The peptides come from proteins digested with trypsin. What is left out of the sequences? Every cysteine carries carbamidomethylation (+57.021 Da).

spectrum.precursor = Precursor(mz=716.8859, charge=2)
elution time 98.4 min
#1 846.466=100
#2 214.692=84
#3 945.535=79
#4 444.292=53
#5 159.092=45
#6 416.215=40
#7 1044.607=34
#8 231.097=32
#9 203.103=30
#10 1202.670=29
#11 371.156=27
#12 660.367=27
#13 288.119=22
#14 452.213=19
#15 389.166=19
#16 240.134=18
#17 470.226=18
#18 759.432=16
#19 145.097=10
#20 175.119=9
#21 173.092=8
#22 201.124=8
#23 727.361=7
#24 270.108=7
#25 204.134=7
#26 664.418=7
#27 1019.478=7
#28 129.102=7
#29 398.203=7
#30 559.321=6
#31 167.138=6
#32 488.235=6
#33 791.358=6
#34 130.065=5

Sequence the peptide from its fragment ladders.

A precursor at m/z 716.8859 with charge 2+ means a neutral mass of 1431.757 Da.

y series, read from the C-terminus, beginning at water plus a proton (19.018):
y1 175.119: +156.101 = R
y? 444.292: +269.173 = a mass that would fit L/I + R
y? 559.321: +115.029 = D
y? 660.367: +101.046 = T
y? 759.432: +99.065 = V
y? 846.466: +87.034 = S
y? 945.535: +99.069 = V
y? 1044.607: +99.072 = V
y? 1202.670: +158.063 = a mass that would fit A + S, or G + T
MH+ - last y ion: 230.09 = a mass that would fit E + T, or M + V

b ladder as read from the N-terminus, with a proton (1.007) as the base:
b2 231.097: +230.090 = a mass that would fit E + T, or M + V
b3 288.119: +57.022 = G
b4 389.166: +101.047 = T
b5 488.235: +99.069 = V

From these steps alone: [gap 230.090]GTVVSVTD[gap 269.173]R.

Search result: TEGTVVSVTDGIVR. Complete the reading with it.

230.090 Da is TE, whose residues add up to 230.090.
269.173 Da is GIV, whose residues add up to 269.174.
The whole peptide comes to 1431.757 Da, against 1431.757 measured.

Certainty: 99%
Peak identities:
m/z 175.12: y1 +R
m/z 444.29: y4 +GIV
m/z 559.32: y5 +D
m/z 660.37: y6 +T
m/z 759.43: y7 +V
m/z 846.47: y8 +S
m/z 945.54: y9 +V
m/z 1044.61: y10 +V
m/z 1202.67: y12 +GT
m/z 231.10: b2 +TE
m/z 288.12: b3 +G
m/z 389.17: b4 +T
m/z 488.24: b5 +V
m/z 270.11: b3-H2O
m/z 371.16: b4-H2O
m/z 470.23: b5-H2O
m/z 203.10: a2
m/z 201.12: int(TV)